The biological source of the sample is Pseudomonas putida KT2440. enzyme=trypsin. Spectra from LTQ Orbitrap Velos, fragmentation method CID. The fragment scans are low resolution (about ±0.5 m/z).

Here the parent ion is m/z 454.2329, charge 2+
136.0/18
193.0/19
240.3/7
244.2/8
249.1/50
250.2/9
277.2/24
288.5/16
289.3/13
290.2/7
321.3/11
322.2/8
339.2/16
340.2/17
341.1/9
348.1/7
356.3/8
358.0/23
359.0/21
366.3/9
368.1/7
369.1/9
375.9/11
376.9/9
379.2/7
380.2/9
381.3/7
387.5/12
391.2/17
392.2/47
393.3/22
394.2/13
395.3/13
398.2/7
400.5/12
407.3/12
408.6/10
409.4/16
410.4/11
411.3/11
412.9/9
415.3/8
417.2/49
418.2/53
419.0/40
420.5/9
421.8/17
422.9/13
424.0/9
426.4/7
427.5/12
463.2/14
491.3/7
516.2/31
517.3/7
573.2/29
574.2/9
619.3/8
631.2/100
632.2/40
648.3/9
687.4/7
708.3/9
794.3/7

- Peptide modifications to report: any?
  No, none.

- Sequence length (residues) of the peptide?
  8 amino acid residues.

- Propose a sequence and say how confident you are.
  1. LYDVQGGR: 99%

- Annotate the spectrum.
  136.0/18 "imm Y"
193.0/19 "?"
240.3/7 "?"
244.2/8 "?"
249.1/50 "a2"
250.2/9 "?"
277.2/24 "b2"
288.5/16 "?"
289.3/13 "?"
290.2/7 "?"
321.3/11 "?"
322.2/8 "?"
339.2/16 "?"
340.2/17 "?"
341.1/9 "?"
348.1/7 "?"
356.3/8 "?"
358.0/23 "?"
359.0/21 "?"
366.3/9 "?"
368.1/7 "?"
369.1/9 "?"
375.9/11 "?"
376.9/9 "?"
379.2/7 "?"
380.2/9 "?"
381.3/7 "?"
387.5/12 "?"
391.2/17 "?"
392.2/47 "b3"
393.3/22 "?"
394.2/13 "?"
395.3/13 "?"
398.2/7 "?"
400.5/12 "?"
407.3/12 "?"
408.6/10 "?"
409.4/16 "?"
410.4/11 "?"
411.3/11 "?"
412.9/9 "?"
415.3/8 "?"
417.2/49 "y4"
418.2/53 "?"
419.0/40 "?"
420.5/9 "?"
421.8/17 "?"
422.9/13 "?"
424.0/9 "?"
426.4/7 "?"
427.5/12 "?"
463.2/14 "?"
491.3/7 "b4"
516.2/31 "y5"
517.3/7 "y5 isotope"
573.2/29 "?"
574.2/9 "?"
619.3/8 "b5"
631.2/100 "y6"
632.2/40 "y6 isotope"
648.3/9 "?"
687.4/7 "?"
708.3/9 "?"
794.3/7 "y7"

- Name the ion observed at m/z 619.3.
  The peak at m/z 619.3 comes from b5, that is, the first 5 residues (LYDVQ), charge 1+.

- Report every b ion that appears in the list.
  b2, b3, b4 and b5.

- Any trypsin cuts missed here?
  The peptide contains none.